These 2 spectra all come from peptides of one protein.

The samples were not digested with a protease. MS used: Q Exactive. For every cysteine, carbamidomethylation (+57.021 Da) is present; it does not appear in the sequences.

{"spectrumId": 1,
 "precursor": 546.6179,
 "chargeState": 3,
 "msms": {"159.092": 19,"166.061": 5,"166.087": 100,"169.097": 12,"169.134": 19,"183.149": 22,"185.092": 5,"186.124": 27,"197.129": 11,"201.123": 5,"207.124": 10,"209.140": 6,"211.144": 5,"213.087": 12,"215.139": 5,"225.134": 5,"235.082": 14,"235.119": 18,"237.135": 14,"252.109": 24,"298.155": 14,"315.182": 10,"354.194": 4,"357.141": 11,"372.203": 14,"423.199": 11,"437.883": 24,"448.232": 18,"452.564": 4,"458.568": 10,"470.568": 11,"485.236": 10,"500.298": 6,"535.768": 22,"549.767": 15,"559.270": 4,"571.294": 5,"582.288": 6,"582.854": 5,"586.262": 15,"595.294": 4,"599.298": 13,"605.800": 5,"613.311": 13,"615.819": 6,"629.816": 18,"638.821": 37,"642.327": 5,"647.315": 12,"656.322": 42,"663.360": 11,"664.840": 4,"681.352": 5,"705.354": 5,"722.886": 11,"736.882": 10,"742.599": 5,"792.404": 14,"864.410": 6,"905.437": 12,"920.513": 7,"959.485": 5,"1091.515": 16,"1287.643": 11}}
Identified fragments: y1 at 166.09, b2 at 186.12, b3 at 372.20, b4 at 500.30, b5 at 663.36, b6 at 792.40, b11 2+ at 638.82, b13 2+ at 736.88, b2-NH3 at 169.10, b3-H2O at 354.19, b11-H2O 2+ at 629.82, internal PDGS at 357.14, imm(W) at 159.09
Putative IDs:
1. GKWKYEKPDGSPVF (high, 99%)

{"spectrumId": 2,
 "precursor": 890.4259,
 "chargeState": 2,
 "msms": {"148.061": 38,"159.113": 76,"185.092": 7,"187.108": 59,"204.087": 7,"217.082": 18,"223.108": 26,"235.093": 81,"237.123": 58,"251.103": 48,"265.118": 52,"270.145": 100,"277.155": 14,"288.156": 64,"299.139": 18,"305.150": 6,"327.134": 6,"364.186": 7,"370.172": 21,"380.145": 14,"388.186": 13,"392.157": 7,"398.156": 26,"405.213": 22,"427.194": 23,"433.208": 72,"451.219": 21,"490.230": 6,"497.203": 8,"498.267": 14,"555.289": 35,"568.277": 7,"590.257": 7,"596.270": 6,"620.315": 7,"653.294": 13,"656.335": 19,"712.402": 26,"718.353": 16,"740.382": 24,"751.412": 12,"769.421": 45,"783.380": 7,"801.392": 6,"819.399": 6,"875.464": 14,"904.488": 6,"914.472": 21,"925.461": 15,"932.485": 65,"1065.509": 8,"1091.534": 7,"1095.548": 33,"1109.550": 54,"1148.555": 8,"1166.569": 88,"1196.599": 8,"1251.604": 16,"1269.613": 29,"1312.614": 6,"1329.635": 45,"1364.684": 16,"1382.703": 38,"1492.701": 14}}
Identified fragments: y1 at 148.06, y2 at 235.09, y3 at 398.16, y6 at 740.38, y8 at 925.46, y10 at 1109.55, y11 at 1166.57, y12 at 1329.64, y13 at 1492.70, b2 at 187.11, b3 at 288.16, b4 at 451.22, b12 at 1269.61, b13 at 1382.70, y2-H2O at 217.08, y3-H2O at 380.15, y10-H2O at 1091.53, y11-H2O at 1148.56, y12-NH3 at 1312.61, b3-H2O at 270.15, b4-H2O at 433.21, b5-H2O at 596.27, b6-H2O at 653.29, b12-H2O at 1251.60, b13-H2O at 1364.68, a2 at 159.11, internal PS at 185.09, internal YS-CO at 223.11, internal TY-CO at 237.12, internal YS at 251.10, internal TY at 265.12, internal IY at 277.16, internal YY-CO at 299.14, internal YY at 327.13, internal VTY at 364.19, internal PSGQ at 370.17, internal PSGQK at 498.27
Putative IDs:
1. SVTYYGPSGQKTIYSE (high, 99%)

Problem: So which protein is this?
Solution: CD166 antigen (Alcam, Q61490, Mus musculus).

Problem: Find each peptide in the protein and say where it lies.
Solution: GKWKYEKPDGSPVF (54-67), SVTYYGPSGQKTIYSE (221-236).

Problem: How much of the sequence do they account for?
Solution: They account for 30 of the protein's 583 residues (5%).